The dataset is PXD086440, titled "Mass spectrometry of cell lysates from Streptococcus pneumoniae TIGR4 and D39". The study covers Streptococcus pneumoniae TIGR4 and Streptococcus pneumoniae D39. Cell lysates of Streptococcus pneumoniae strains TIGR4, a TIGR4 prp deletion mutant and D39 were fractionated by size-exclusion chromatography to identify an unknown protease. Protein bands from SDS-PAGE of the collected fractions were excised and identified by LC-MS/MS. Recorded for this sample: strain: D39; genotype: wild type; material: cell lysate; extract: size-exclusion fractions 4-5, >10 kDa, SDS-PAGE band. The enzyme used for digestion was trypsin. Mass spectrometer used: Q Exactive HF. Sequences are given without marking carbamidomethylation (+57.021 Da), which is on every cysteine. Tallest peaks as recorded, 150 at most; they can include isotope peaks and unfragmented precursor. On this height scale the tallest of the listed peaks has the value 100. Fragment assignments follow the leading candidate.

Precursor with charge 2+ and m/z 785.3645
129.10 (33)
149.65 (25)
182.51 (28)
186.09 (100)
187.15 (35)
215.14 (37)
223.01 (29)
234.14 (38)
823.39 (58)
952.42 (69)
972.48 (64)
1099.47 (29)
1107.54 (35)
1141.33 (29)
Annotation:
- int. GQ, 186.09
- a2, 187.15
- b2, 215.14
- y2, 234.14
- y9, 823.39
- y10, 952.42
- y11, 1099.47
Leading candidate: ITGQAM[Oxidation]EGGGFEAASK, probability 90%
Theoretical neutral mass: 1568.7141 Da; Matched intensity: 60%; Cleavages seen: 5 of 15; Protein: NADP-dependent glyceraldehyde-3-phosphate dehydrogenase (gapN, A0A0H2ZNN4); Residues: 117-132; Precursor neutral mass: 1568.714 Da; Order not shown by the fragments: I1-T2, G3-A5, G8-A14, S15-K16